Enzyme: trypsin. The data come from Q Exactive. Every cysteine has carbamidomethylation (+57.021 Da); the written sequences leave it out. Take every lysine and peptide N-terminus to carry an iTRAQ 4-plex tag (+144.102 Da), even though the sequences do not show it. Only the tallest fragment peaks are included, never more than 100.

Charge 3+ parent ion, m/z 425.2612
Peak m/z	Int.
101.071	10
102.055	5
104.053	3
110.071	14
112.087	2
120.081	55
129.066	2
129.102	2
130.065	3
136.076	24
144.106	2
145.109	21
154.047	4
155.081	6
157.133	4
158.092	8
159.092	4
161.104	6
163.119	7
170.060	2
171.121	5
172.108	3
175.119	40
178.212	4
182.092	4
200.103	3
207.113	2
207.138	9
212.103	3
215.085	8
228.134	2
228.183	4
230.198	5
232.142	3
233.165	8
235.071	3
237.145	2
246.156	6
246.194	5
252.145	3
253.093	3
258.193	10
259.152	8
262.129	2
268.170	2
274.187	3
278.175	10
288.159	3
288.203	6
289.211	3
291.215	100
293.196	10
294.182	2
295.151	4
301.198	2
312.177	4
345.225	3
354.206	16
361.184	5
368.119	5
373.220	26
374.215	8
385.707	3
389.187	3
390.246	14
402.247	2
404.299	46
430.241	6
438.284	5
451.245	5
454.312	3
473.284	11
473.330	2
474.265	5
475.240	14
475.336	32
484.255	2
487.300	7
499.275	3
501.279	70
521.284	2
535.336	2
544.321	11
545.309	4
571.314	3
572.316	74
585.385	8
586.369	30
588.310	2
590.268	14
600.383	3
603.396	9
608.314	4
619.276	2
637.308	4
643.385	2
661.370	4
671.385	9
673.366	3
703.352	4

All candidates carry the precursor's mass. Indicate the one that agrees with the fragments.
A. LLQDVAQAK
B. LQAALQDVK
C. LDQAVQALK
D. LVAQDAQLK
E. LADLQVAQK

C, i.e. LDQAVQALK. b and y ions matched in the spectrum: 2 for A, 2 for B, 9 for C, 5 for D and 3 for E.

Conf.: almost certain
Identified fragments: 291.22: y1, 404.30: y2, 475.34: y3, 603.40: y4, 258.19: b1, 373.22: b2, 501.28: b3, 572.32: b4, 671.39: b5, 274.19: y1-NH3, 585.39: y4-H2O, 586.37: y4-NH3, 484.26: b3-NH3, 230.20: a1, 345.23: a2, 473.28: a3, 544.32: a4, 643.39: a5, 172.11: internal-QA-CO, 200.10: internal-QA, 228.13: internal-VQ, 101.07: imm(Q), 145.11: tag ion